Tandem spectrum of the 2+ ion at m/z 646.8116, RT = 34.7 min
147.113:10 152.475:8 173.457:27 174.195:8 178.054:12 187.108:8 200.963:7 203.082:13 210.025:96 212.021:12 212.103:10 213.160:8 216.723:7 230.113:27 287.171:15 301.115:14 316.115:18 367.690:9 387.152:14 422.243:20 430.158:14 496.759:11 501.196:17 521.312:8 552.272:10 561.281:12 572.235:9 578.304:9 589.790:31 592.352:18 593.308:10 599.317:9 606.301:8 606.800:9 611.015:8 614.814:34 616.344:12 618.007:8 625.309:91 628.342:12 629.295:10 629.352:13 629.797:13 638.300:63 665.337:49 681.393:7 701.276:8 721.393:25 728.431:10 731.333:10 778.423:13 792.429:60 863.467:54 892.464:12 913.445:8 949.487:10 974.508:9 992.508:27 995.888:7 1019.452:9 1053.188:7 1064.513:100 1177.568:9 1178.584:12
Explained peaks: 147.113 [y1], 301.115 [b3], 316.115 [int GEE], 387.152 [int GEEA], 422.243 [y3], 430.158 [b4], 496.759 [y9²⁺], 501.196 [b5], 521.312 [y4], 552.272 [y10-H2O²⁺], 561.281 [y10²⁺], 572.235 [b6], 589.790 [y11²⁺], 592.352 [y5], 614.814 [precursor-CH4SO²⁺], 638.300 [precursor-NH3²⁺], 701.276 [b7], 721.393 [y6], 728.431 [y7-CH4SO], 792.429 [y7], 863.467 [y8], 974.508 [y9-H2O], 992.508 [y9], 1178.584 [y11]
Matches:
1) [+43.0058]-AGEEAAEAVM[+15.9949]KK, 90%
PTMs: carbamylation on the N-terminus and oxidation on M10 | Calculated monoisotopic mass: 1291.6078 Da | Mass error: +0.6 ppm | Bond coverage: 10 of 11 | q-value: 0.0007 | Source protein: Uncharacterized protein (cbdbA983, A0A916KML9) | Location: 47-58 | Organism: Dehalococcoides mccartyi | Precursor neutral mass: 1291.609 Da

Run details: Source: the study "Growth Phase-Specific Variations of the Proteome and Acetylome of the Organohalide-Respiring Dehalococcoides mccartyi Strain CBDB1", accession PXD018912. The origin of the sample is Dehalococcoides mccartyi CBDB1. The study examines how the proteome and the lysine acetylome of the organohalide-respiring bacterium Dehalococcoides mccartyi strain CBDB1 change across growth phases when it grows on 1,2,3-trichlorobenzene. Triplicate cultures were harvested in exponential and stationary phase. A second experiment also covered the inoculum and a control culture without electron acceptor, alongside transcript quantification of reductive dehalogenase genes. Conditions of this sample: strain: CBDB1; material: cells; medium: carbonate-buffered synthetic medium with acetate, hydrogen and 1,2,3-trichlorobenzene. Digested with trypsin.